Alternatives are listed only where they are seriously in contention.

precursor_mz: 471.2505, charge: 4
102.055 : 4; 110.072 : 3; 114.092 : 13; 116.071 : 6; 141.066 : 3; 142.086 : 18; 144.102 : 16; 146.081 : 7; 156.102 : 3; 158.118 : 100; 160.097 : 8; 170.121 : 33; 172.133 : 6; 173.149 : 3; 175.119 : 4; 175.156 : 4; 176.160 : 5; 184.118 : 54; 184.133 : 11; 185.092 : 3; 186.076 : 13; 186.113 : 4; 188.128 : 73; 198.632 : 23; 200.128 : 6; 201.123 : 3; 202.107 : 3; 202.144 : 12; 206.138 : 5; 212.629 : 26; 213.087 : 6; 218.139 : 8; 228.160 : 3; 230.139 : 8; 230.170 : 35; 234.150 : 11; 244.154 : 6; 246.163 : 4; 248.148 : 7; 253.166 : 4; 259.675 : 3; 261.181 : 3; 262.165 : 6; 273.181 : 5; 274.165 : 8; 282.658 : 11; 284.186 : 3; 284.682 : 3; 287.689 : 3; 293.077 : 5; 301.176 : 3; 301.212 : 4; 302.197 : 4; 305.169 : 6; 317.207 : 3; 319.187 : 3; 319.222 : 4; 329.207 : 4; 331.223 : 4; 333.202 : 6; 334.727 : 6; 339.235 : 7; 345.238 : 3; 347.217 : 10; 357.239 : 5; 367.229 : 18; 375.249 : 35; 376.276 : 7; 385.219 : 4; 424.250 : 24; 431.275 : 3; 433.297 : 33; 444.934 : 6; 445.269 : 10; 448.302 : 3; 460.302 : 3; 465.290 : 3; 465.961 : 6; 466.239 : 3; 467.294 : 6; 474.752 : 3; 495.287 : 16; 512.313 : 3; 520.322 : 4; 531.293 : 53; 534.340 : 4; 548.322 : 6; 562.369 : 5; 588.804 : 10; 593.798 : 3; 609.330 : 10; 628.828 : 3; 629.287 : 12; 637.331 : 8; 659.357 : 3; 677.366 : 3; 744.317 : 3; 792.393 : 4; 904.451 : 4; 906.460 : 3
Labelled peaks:
mz,ion
102.055,imm(E)
110.072,imm(H)
184.118,b1++
212.629,b2++
230.170,tag ion
248.148,b3++
305.169,b4++
339.235,a1
367.229,b1
376.276,y1
385.219,internal DLR
424.250,b2
433.297,y2
466.239,y6-NH3++
467.294,a3
474.752,y6++
495.287,b3
531.293,y7++
548.322,y3
588.804,y8++
609.330,b4
637.331,y9++
659.357,y4-H2O
677.366,y4
792.393,y5
Candidate: [+229.1629]-HGANPDLRDEDGK[+229.1629]
Est. probability: 99%
Mods: a TMT 6/10/11-plex tag on the N-terminus and a TMT 6/10/11-plex tag on K13
Elemental formula: C73[13C]8H130N22[15N]2O27
Cleavages seen: 12 of 12
Species: Mus musculus
Order not shown by the fragments: none

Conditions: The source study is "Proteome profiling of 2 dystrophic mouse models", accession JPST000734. The biological source of the sample is Mus musculus. Conditions of this sample: strain: C57BL/6 background; material: tibialis anterior muscle; health: mixed: healthy and Duchenne muscular dystrophy models; multiplexed genotypes: wild type, mdx, mdx52 (3 mice each); fraction: IEF fraction 66. Proteins were digested with trypsin. Spectra from Q Exactive, fragmentation method HCD.